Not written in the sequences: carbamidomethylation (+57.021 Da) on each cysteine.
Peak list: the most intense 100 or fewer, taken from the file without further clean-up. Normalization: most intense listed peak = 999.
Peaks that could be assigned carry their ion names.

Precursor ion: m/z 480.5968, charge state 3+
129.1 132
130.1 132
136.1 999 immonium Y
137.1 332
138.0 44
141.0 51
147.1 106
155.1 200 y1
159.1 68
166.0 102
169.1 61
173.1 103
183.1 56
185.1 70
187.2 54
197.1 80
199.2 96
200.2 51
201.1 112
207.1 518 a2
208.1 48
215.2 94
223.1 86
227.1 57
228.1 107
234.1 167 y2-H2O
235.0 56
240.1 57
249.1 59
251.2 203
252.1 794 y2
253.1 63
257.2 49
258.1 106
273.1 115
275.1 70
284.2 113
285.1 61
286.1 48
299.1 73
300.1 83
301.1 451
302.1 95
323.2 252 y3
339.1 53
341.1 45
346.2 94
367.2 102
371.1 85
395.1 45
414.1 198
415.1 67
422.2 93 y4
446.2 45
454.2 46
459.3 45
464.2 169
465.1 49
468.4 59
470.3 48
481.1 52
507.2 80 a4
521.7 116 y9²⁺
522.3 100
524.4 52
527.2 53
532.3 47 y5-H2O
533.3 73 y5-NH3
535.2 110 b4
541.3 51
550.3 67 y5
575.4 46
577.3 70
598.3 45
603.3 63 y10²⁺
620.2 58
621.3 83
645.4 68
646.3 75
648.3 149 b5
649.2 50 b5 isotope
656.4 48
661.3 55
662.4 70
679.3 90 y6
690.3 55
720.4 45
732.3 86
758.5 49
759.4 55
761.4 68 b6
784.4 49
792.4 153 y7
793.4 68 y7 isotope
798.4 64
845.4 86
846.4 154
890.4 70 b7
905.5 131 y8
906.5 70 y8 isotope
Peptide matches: {"AYYHLLEQVAPK[Label:13C(6)15N(2)]": "near certain"}
Modified residues: a heavy SILAC label on K12
Elemental formula: C62[13C]6H102N14[15N]2O18
Calculated mass: 1438.7700 Da
Matched intensity: 41%
From protein: Plastin-2 (LCP1, P13796)
Precursor neutral mass: 1438.769 Da
Residues the ladder does not order: A1-Y2

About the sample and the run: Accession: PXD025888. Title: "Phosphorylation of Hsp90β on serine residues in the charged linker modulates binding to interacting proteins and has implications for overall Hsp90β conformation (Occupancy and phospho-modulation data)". Organism: Homo sapiens. The mass spectrometer used for acquisition was Orbitrap Fusion. Expect fragment mass errors of up to 0.5 m/z.